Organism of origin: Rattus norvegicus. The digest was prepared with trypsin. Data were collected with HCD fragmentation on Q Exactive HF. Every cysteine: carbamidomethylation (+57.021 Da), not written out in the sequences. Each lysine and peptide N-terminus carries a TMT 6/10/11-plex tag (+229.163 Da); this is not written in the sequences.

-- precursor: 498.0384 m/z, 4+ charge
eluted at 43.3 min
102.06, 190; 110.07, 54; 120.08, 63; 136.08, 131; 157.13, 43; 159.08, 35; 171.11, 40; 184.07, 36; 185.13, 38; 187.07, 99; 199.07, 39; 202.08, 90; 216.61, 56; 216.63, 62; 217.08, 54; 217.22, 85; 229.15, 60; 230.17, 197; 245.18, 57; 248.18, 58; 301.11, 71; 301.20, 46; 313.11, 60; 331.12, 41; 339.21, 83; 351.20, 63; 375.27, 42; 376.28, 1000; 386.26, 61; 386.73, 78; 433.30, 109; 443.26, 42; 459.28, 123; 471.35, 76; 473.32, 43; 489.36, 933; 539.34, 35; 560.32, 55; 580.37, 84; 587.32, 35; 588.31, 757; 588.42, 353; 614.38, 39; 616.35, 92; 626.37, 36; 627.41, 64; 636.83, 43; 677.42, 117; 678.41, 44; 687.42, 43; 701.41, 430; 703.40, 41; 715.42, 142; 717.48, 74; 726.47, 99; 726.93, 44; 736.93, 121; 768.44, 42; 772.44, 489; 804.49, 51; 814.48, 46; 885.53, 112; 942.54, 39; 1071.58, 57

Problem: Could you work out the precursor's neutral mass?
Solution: It comes to 1988.124 Da, via (m/z − 1.00728) × 4.

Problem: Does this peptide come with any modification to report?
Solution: The answer is no.

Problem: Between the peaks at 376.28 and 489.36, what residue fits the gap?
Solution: A residue mass of 113.08, that of leucine or isoleucine (L/I), matches the observed gap of 113.08.

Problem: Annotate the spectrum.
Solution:
mz,ion
376.28,y1 +K
489.36,y2 +L
245.18,y2^2+
588.42,y3 +V
717.48,y4 +E
804.49,y5 +S
301.20,b1 +A
459.28,b3 +SA
588.31,b4 +E
701.41,b5 +L
772.44,b6 +A
885.53,b7 +L
942.54,b8 +G
1071.58,b9 +E
471.35,y2-H2O
560.32,a4
157.13,internal LA-CO
159.08,internal SA
171.11,internal LG
184.07,internal NS-H2O
185.13,internal LA
187.07,internal GE
199.07,internal SE-H2O
202.08,internal NS
217.08,internal SE
301.11,internal GEN
313.11,internal ENS-H2O
331.12,internal ENS
102.06,immonium E
230.17,tag ion

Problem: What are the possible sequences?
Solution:
1) ASAELALGENSEVLK: 99%

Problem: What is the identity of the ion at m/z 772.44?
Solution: Identity of m/z 772.44: b6 - the first 6 residues (ASAELA), charge 1+.